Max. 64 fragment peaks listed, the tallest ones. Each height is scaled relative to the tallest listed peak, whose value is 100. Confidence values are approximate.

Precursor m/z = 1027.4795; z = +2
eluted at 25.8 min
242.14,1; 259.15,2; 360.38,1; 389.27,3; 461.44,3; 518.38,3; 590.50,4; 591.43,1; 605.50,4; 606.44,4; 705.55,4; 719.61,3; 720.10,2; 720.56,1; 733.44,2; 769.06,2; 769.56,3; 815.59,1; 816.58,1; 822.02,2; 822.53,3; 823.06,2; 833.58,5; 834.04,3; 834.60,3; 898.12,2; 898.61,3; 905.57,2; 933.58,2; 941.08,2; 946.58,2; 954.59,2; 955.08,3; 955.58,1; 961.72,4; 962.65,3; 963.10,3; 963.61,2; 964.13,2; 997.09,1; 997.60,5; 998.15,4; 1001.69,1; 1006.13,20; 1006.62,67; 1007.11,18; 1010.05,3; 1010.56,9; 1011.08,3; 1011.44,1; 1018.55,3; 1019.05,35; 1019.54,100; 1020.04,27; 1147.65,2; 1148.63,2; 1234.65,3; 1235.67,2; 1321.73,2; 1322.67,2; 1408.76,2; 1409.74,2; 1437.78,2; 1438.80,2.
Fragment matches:
360.38: y_3
461.44: y_4
590.50: y_5
833.58: y_7
961.72: y_8
389.27: b_3
518.38: b_4
1018.55: precursor-H2O(2+)
591.43: y_5 13C
Putative IDs:
- (+43.01)-SEEEQSSSSVKKDETNVK: very likely, 90%
Mods: carbamylation on the N-terminus
Molecular formula: C81H136N24O38
Calculated mass: 2052.9447 Da
Mass error: -0.1 ppm
Intensity explained: 7%
Bonds covered: 7 of 17
Species: Homo sapiens
Neutral mass: 2052.944 Da

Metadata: The sample was prepared from Homo sapiens. Digestion: trypsin. Mass spectrometer: Orbitrap Fusion Lumos. Fragmentation method: HCD. The fragment scans are low resolution (about ±0.5 m/z).